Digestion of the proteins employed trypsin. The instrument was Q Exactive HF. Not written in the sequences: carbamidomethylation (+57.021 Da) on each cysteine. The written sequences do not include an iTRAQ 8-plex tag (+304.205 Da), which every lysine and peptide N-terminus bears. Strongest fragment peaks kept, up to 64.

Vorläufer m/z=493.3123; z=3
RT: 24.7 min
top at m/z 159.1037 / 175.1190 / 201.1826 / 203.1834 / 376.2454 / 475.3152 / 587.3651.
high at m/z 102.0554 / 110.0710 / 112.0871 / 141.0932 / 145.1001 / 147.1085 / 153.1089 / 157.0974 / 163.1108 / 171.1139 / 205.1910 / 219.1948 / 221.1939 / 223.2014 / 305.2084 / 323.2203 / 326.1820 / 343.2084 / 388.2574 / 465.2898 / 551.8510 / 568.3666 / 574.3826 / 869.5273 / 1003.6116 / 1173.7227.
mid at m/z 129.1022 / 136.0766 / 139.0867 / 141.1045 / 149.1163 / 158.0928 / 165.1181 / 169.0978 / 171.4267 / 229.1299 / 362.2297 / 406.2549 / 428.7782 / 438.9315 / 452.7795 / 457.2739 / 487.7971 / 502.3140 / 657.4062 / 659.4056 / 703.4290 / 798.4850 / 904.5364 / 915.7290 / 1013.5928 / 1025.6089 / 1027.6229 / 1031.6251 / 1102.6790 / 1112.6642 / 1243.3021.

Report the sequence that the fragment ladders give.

The precursor sits at m/z 493.3123 with charge 3+, so the neutral mass is 1476.915 Da.

The y-ion series, read from the C-terminus, with a start of 19.018 (water plus a proton):
y1 175.1190: +156.1012 = R
y3 343.2084: +168.0894 = a gap (could be A + P, in either order)
y5 904.5364: +561.3280 = a gap (could be E + K(+304.21), in either order)
y6 1003.6116: +99.0752 = V
y7 1102.6790: +99.0674 = V
Step from the final y ion to the whole peptide (MH+): 375.24 = A with the terminal +304.21

b series, read from the N-terminus, beginning at a proton (1.007):
b1 376.2454: +375.2381 = A with the terminal +304.21
b2 475.3152: +99.0698 = V
b3 574.3826: +99.0674 = V
b4 703.4290: +129.0464 = E

From b 703.4290, y 343.2084 and the neutral mass: 432.29 = K(+304.21)

These singly charged ions give only part of the sequence: AVVEK{168.0894}R.

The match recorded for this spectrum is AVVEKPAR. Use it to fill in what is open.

The gap of 168.0894 is PA, calculated 168.090.
Calculated mass 1476.924 Da; observed 1476.915 Da.

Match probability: 99%
Ions assigned: immonium E (102.0554), immonium R-NH3 (112.0871), y1-NH3 (158.0928), y1 (175.1190), y2-NH3 (229.1299), y3-NH3 (326.1820), y3 (343.2084), b1 (376.2454), y4^2 (388.2574), y5^2 (452.7795), b2 (475.3152), y6^2 (502.3140), y7^2 (551.8510), b5^2 (568.3666), b3 (574.3826), internal EKP (659.4056), b4 (703.4290), y5 (904.5364), y6 (1003.6116), y7 (1102.6790)